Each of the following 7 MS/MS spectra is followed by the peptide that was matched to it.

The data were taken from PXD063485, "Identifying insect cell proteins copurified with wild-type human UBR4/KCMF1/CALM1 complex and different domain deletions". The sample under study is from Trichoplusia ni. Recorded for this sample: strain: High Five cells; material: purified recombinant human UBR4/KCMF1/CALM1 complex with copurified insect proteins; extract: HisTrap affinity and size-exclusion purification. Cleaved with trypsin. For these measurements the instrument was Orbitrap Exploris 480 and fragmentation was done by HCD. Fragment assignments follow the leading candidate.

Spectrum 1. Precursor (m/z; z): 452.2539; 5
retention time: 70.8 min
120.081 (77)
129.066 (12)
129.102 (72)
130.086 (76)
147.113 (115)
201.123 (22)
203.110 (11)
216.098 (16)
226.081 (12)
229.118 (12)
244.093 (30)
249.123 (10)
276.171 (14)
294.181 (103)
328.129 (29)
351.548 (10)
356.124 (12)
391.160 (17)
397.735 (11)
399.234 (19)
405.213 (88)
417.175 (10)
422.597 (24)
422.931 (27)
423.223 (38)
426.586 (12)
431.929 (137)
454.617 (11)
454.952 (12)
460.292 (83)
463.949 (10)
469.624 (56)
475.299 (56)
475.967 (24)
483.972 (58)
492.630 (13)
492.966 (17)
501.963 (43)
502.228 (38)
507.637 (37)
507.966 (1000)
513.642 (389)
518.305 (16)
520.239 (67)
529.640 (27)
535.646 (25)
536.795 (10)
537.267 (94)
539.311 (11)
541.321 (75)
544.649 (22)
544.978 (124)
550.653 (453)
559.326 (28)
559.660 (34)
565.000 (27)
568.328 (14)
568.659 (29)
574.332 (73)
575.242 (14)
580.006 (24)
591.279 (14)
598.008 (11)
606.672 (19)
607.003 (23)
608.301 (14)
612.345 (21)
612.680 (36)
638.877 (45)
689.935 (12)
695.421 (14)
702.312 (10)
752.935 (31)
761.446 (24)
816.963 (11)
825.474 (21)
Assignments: 147.11 (y1 +K), 294.18 (y2 +F), 423.22 (y3 +E), 537.27 (y4 +N), 608.30 (y5 +A), 399.23 (b3 +LRE), 351.55 (b8³⁺), 431.93 (b10³⁺ +LQ), 469.62 (b11³⁺ +L), 761.45 (b12²⁺ +D), 507.97 (b12³⁺), 825.47 (b13²⁺ +Q), 550.65 (b13³⁺), 574.33 (b14³⁺ +A), 612.35 (b15³⁺ +N), 129.10 (y1-H2O), 130.09 (y1-NH3), 276.17 (y2-H2O), 405.21 (y3-H2O), 203.11 (y3-H2O²⁺), 520.24 (y4-NH3), 591.28 (y5-NH3), 518.31 (b8-NH3²⁺), 638.88 (b10-NH3²⁺), 695.42 (b11-NH3²⁺), 752.94 (b12-NH3²⁺), 816.96 (b13-NH3²⁺), 201.12 (LD-CO internal), 216.10 (DQ-CO internal), 229.12 (LD internal), 244.09 (DQ internal), 391.16 (NEF internal), 541.32 (ERVR internal), 120.08 (imm F), 612.68 (b15³⁺ isotope)
Sequences that fit:
1) LRELERVRLQLDQANEFK	99%
Calculated monoisotopic mass: 2256.2339 Da
Precursor neutral mass: 2256.233 Da

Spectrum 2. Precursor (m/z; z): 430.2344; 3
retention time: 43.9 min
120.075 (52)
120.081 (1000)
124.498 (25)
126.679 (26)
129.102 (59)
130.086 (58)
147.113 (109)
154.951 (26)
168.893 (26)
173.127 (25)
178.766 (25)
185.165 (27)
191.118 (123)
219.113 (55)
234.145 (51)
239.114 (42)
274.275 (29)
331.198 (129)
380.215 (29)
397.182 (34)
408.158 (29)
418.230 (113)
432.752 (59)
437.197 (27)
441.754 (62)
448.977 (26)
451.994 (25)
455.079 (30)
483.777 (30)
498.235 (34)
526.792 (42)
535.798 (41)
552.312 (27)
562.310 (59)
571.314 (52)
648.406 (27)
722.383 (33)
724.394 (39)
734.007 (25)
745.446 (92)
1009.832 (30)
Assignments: 147.11 (y1 +K), 234.15 (y2 +S), 331.20 (y3 +P), 418.23 (y4 +S), 745.45 (y7 +TLI), 441.75 (y8²⁺ +H), 535.80 (y10²⁺ +ST), 571.31 (y11²⁺ +A), 219.11 (b2 +FA), 129.10 (y1-H2O), 130.09 (y1-NH3), 432.75 (y8-H2O²⁺), 526.79 (y10-H2O²⁺), 562.31 (y11-H2O²⁺), 191.12 (a2), 239.11 (TH internal), 397.18 (ASTH internal), 120.08 (imm F)
Sequences that fit:
1) FASTHTLISPSK	99%
Calculated monoisotopic mass: 1287.6823 Da
Precursor neutral mass: 1287.681 Da

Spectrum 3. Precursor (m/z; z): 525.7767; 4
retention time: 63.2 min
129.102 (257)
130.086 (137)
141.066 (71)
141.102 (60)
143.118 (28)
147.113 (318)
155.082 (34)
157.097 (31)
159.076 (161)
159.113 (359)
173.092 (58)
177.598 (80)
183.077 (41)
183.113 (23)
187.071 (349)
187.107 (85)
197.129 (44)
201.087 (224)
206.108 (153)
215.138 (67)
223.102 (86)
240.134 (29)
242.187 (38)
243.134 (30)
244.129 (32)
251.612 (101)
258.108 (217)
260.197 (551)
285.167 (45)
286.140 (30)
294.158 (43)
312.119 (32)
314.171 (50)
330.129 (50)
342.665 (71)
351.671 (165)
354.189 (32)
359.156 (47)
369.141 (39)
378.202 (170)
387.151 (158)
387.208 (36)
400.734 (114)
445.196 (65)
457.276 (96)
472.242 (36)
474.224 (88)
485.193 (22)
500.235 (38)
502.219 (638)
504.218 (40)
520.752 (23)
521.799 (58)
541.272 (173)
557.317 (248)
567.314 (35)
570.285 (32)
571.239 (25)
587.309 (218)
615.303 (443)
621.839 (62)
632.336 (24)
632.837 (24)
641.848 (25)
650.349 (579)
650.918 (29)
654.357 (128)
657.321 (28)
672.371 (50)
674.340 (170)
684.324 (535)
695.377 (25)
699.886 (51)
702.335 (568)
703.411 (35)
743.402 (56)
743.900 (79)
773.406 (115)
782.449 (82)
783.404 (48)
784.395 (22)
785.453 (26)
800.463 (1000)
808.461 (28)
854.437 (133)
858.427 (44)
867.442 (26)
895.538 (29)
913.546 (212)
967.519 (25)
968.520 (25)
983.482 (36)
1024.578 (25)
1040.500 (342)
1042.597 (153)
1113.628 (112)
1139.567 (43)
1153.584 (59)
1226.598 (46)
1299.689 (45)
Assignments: 147.11 (y1 +K), 260.20 (y2 +L), 703.41 (y6), 800.46 (y7 +P), 400.73 (y7²⁺), 913.55 (y8 +L), 457.28 (y8²⁺), 1042.60 (y9 +E), 521.80 (y9²⁺), 1113.63 (y10 +A), 557.32 (y10²⁺), 621.84 (y11²⁺ +E), 1299.69 (y12 +G), 650.35 (y12²⁺), 699.89 (y13²⁺ +V), 743.40 (y14²⁺ +S), 285.17 (b2 +RQ), 445.20 (b3 +C(cam)), 223.10 (b3²⁺), 502.22 (b4 +G), 251.61 (b4²⁺), 615.30 (b5 +L), 702.34 (b6 +S), 351.67 (b6²⁺), 858.43 (b8 +VG), 129.10 (y1-H2O), 130.09 (y1-NH3), 242.19 (y2-H2O), 782.45 (y7-H2O), 895.54 (y8-H2O), 1024.58 (y9-H2O), 485.19 (b4-NH3), 684.32 (b6-H2O), 342.67 (b6-H2O²⁺), 1040.50 (b10-H2O), 520.75 (b10-H2O²⁺), 854.44 (b16-H2O²⁺), 474.22 (a4), 587.31 (a5), 674.34 (a6), 157.10 (VG internal), 159.08 (GE-CO internal), 159.11 (SV-CO internal), 173.09 (EA-CO internal), 183.08 (EA-H2O internal), 187.07 (GE internal), 187.11 (SV internal), 201.09 (EA internal), 215.14 (EL-CO internal), 243.13 (EL internal), 244.13 (SVG internal), 258.11 (GEA internal), 286.14 (VGE internal), 312.12 (EAE-H2O internal), 314.17 (AEL internal), 330.13 (EAE internal), 387.15 (GEAE internal), 541.27 (PTRAD internal), 654.36 (PTRADL internal), 743.90 (y14²⁺ isotope)
Sequences that fit:
1) RQC(cam)GLSVGEAELPTRADLK	99%
Calculated monoisotopic mass: 2099.0793 Da
Precursor neutral mass: 2099.078 Da

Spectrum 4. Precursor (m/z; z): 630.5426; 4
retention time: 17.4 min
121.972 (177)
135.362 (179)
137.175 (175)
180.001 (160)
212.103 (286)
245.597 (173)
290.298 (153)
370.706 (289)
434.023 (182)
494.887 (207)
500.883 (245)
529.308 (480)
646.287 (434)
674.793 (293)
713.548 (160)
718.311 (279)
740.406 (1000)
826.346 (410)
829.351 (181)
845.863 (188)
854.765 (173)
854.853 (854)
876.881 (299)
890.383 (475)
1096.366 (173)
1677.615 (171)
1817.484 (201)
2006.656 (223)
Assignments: 529.31 (y4), 740.41 (y6 +PN), 370.71 (y6²⁺), 646.29 (b6), 674.79 (b13²⁺), 718.31 (b14²⁺ +S), 826.35 (b16²⁺ +TD), 854.85 (b17²⁺ +G), 890.38 (b18²⁺ +A), 845.86 (b17-H2O²⁺), 212.10 (PN internal)
Sequences that fit:
1) SSRSNNRASESDGSTDGAPNPERK	90%
Calculated monoisotopic mass: 2518.1392 Da
Precursor neutral mass: 2518.141 Da

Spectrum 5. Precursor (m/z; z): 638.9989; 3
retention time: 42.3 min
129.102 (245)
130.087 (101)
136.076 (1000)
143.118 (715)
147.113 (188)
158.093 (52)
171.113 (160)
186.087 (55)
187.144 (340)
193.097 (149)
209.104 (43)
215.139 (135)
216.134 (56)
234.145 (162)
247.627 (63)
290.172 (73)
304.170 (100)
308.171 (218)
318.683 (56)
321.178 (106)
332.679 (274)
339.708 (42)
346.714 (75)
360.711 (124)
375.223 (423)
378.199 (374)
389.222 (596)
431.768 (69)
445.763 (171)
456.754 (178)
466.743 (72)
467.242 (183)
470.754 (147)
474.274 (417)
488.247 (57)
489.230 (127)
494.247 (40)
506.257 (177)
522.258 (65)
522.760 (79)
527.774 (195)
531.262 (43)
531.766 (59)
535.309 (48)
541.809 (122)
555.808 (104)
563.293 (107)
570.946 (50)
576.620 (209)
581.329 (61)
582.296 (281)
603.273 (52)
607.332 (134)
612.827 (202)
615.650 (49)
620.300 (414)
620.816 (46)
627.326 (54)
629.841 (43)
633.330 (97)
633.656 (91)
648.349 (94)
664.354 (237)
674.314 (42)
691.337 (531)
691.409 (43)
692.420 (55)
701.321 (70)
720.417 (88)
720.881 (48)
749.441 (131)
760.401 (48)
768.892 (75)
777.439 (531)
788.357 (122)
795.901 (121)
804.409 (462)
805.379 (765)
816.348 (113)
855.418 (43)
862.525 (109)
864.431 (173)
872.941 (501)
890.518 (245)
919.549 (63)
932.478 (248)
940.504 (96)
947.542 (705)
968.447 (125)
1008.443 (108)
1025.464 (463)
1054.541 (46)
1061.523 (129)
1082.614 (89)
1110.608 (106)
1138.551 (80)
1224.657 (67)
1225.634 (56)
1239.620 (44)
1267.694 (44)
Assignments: 147.11 (y1 +K), 234.15 (y2 +S), 321.18 (y3 +S), 378.20 (y4 +G), 506.26 (y5 +Q), 620.30 (y6 +N), 691.34 (y7 +A), 805.38 (y8 +N), 968.45 (y9 +Y), 1025.46 (y10 +G), 1138.55 (y11 +L), 768.89 (y14²⁺ +REL), 804.41 (y15²⁺ +A), 872.94 (y16²⁺ +H), 582.30 (y16³⁺), 171.11 (b2 +AV), 308.17 (b3 +H), 535.31 (b5 +AR), 664.35 (b6 +E), 332.68 (b6²⁺), 777.44 (b7 +L), 389.22 (b7²⁺), 890.52 (b8 +L), 445.76 (b8²⁺), 947.54 (b9 +G), 474.27 (b9²⁺), 1110.61 (b10 +Y), 555.81 (b10²⁺), 1224.66 (b11 +N), 612.83 (b11²⁺), 648.35 (b12²⁺ +A), 129.10 (y1-H2O), 130.09 (y1-NH3), 216.13 (y2-H2O), 488.25 (y5-H2O), 489.23 (y5-NH3), 603.27 (y6-NH3), 674.31 (y7-NH3), 788.36 (y8-NH3), 1008.44 (y10-NH3), 795.90 (y15-NH3²⁺), 864.43 (y16-NH3²⁺), 143.12 (a2), 749.44 (a7), 862.53 (a8), 919.55 (a9), 1082.61 (a10), 158.09 (NA-CO internal), 186.09 (NA internal), 209.10 (HA internal), 494.25 (HARE internal), 136.08 (imm Y)
Sequences that fit:
1) AVHARELLGYNANQGSSK	99%
Calculated monoisotopic mass: 1913.9708 Da
Precursor neutral mass: 1913.975 Da

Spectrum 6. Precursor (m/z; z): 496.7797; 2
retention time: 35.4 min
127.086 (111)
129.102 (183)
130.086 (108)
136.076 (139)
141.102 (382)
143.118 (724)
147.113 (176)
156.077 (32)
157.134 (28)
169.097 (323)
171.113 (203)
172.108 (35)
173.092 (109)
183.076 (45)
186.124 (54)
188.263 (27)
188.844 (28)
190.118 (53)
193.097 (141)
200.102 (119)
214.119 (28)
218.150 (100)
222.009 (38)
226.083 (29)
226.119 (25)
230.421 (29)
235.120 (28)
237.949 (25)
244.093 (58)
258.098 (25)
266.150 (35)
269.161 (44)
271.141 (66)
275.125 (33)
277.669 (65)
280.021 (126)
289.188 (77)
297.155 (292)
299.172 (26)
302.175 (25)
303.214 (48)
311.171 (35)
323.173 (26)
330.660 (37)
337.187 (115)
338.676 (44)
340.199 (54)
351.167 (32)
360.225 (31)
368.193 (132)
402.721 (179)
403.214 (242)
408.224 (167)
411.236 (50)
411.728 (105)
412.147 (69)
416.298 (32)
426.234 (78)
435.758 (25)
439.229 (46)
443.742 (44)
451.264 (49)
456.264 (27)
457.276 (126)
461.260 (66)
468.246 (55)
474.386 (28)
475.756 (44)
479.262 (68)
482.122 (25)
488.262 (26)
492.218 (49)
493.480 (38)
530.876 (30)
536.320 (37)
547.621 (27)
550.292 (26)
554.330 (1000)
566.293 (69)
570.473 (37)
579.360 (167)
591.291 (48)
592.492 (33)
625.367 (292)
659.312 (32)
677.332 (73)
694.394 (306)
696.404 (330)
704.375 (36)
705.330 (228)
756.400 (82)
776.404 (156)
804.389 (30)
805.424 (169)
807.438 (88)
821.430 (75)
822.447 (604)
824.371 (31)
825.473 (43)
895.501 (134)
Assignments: 147.11 (y1 +K), 303.21 (y2 +R), 416.30 (y3 +I), 579.36 (y4 +Y), 694.39 (y5 +D), 822.45 (y6 +Q), 411.73 (y6²⁺), 461.26 (y7²⁺ +V), 171.11 (b2 +AV), 299.17 (b3 +Q), 129.10 (y1-H2O), 130.09 (y1-NH3), 805.42 (y6-NH3), 402.72 (y6-H2O²⁺), 403.21 (y6-NH3²⁺), 143.12 (a2), 488.26 (parent-NH3²⁺), 136.08 (imm Y)
Sequences that fit:
1) AVQDYIRK	99%
Calculated monoisotopic mass: 991.5451 Da
Precursor neutral mass: 991.545 Da

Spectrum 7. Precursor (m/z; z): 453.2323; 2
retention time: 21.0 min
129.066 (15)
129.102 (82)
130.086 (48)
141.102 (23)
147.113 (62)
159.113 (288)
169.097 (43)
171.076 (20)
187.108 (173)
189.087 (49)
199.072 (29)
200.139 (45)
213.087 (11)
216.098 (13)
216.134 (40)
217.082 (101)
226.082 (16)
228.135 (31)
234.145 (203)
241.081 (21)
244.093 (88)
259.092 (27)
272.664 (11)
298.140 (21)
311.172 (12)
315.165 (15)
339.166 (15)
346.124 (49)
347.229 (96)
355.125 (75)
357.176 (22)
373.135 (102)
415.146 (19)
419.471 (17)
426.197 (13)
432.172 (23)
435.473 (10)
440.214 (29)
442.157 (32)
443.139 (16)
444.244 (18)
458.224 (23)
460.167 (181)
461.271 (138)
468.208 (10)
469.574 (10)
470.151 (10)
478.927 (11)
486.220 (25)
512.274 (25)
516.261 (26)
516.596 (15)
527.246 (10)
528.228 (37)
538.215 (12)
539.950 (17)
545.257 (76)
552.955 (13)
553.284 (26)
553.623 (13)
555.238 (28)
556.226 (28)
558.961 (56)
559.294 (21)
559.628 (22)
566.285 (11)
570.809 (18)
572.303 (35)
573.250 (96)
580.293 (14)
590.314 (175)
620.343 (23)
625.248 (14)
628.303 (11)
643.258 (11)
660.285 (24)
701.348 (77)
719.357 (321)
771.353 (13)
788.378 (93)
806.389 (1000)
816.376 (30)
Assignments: 147.11 (y1 +K), 234.15 (y2 +S), 347.23 (y3 +I), 461.27 (y4 +N), 590.31 (y5 +E), 719.36 (y6 +E), 806.39 (y7 +S), 187.11 (b2 +VS), 129.10 (y1-H2O), 130.09 (y1-NH3), 216.13 (y2-H2O), 444.24 (y4-NH3), 572.30 (y5-H2O), 701.35 (y6-H2O), 788.38 (y7-H2O), 169.10 (b2-H2O), 298.14 (b3-H2O), 159.11 (a2), 189.09 (SE-CO internal), 199.07 (SE-H2O internal), 200.14 (NI-CO internal), 216.10 (EN-CO internal), 217.08 (SE internal), 226.08 (EN-H2O internal), 228.14 (NI internal), 241.08 (EE-H2O internal), 244.09 (EN internal), 259.09 (EE internal), 315.17 (NIS internal), 339.17 (ENI-H2O internal), 346.12 (SEE internal), 355.13 (EEN-H2O internal), 357.18 (ENI internal), 373.14 (EEN internal), 460.17 (SEEN internal), 486.22 (EENI internal)
Sequences that fit:
1) VSEENISK	99%
Calculated monoisotopic mass: 904.4502 Da
Precursor neutral mass: 904.450 Da